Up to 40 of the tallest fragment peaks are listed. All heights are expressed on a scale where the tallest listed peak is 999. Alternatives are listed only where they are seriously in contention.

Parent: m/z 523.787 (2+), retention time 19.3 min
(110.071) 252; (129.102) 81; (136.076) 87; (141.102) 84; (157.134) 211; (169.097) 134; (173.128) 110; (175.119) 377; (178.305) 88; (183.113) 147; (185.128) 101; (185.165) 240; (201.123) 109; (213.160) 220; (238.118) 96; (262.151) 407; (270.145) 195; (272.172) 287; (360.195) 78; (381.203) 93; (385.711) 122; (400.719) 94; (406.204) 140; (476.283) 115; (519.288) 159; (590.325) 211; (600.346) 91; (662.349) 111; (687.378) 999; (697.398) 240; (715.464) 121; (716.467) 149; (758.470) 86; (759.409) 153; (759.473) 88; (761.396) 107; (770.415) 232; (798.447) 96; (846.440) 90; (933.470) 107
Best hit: LVM(ox)PALGSSR
Assignment confidence: very high, 99%
Modified residues: oxidation on M3 | Monoisotopic mass: 1045.5590 Da | Intensity explained: 52% | Bonds covered: 7 of 9 | Protein match: Methanethiol oxidase (O3P69_017944, A0AAW0TJJ4) | Observed mass: 1045.559 Da
Annotated peaks: {"int PA-28": 141.10, "int AL-28": 157.13, "int PA": 169.10, "y_1": 175.12, "int AL": 185.13, "a_2": 185.17, "b_2": 213.16, "y_2": 262.15, "b_3": 360.20, "y_4": 406.20, "y_5": 519.29, "y_6": 590.33, "y_7": 687.38, "y_8-64": 770.42}

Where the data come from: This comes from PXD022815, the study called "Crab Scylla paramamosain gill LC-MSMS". Sample from Scylla paramamosain. Protease used: trypsin. Instrument: Orbitrap Fusion Lumos (fragmentation by HCD).